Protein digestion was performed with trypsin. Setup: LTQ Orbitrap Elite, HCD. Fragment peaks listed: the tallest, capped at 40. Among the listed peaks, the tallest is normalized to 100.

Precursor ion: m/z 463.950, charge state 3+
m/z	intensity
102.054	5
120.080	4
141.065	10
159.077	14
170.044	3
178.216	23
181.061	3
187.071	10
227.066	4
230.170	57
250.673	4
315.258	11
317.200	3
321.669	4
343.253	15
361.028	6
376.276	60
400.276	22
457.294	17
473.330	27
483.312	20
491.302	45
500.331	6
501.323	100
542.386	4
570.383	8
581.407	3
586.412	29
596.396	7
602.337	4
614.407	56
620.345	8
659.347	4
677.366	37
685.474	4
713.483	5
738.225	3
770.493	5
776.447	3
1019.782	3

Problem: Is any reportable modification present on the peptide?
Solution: Yes, the peptide has a TMT 6/10/11-plex tag on the N-terminus and a TMT 6/10/11-plex tag on K9.

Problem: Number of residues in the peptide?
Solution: Its length is 9 residues.

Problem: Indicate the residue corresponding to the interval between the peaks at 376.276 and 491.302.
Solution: The gap comes to 115.026. The residue that fits is aspartate (D), residue mass 115.027.

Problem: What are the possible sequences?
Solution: (tmt)-IGTLVGEDK(tmt), probability 99%

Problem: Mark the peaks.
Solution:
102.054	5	Imm-E
120.080	4	none
141.065	10	internal GT-H2O
159.077	14	internal GT
170.044	3	none
178.216	23	none
181.061	3	none
187.071	10	internal GE
227.066	4	none
230.170	57	tag ion
250.673	4	none
315.258	11	a1
317.200	3	none
321.669	4	none
343.253	15	b1
361.028	6	none
376.276	60	y1
400.276	22	b2
457.294	17	none
473.330	27	a3
483.312	20	b3-H2O
491.302	45	y2
500.331	6	none
501.323	100	b3
542.386	4	none
570.383	8	none
581.407	3	none
586.412	29	a4
596.396	7	b4-H2O
602.337	4	y3-H2O
614.407	56	b4
620.345	8	y3
659.347	4	none
677.366	37	y4
685.474	4	none
713.483	5	b5
738.225	3	none
770.493	5	b6
776.447	3	none
1019.782	3	none